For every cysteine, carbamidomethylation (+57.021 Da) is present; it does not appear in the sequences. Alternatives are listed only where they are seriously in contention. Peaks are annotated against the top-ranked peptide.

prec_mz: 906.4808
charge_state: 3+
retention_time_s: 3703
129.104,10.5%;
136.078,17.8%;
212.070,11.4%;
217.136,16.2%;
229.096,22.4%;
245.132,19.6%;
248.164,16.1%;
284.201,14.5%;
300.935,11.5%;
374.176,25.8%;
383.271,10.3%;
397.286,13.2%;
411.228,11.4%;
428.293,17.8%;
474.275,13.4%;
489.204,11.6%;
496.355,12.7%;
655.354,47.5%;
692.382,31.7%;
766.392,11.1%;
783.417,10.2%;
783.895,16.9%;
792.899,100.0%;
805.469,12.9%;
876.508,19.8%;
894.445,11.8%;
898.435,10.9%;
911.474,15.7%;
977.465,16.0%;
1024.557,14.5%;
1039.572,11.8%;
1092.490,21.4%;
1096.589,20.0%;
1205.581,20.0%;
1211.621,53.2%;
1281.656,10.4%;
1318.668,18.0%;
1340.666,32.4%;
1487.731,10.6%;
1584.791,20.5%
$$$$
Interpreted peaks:
248.164 y2 +TK
411.228 y3 +Y
655.354 y5 +PF
783.417 y6 +Q
911.474 y7 +Q
1024.557 y8 +L
1281.656 y10 +EQ
129.104 y1-H2O
766.392 y6-NH3
894.445 y7-NH3
136.078 Y immonium
Best match: DKLLFQESAQYLEQLQQPFYTK
Probability correct: 0.90
Chemical formula: C126H189N29O38 | Calculated mass: 2716.3748 Da | Precursor mass error: +16.8 ppm | Explained intensity: 22% | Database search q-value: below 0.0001
Probably co-isolated: NNPFENGYAIFAGLER (2+), giving b2 229.096, y4 474.275, y6 692.382, y7 805.469, y8 876.508, y9 1039.572, y10 1096.589

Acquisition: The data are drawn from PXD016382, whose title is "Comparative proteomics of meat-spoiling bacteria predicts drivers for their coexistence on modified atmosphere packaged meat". Sample conditions: material: bacterial cells; medium: meat simulation medium; time: exponential growth phase. The digest was prepared with trypsin. MS instrument: Q Exactive HF-X | fragmentation: HCD.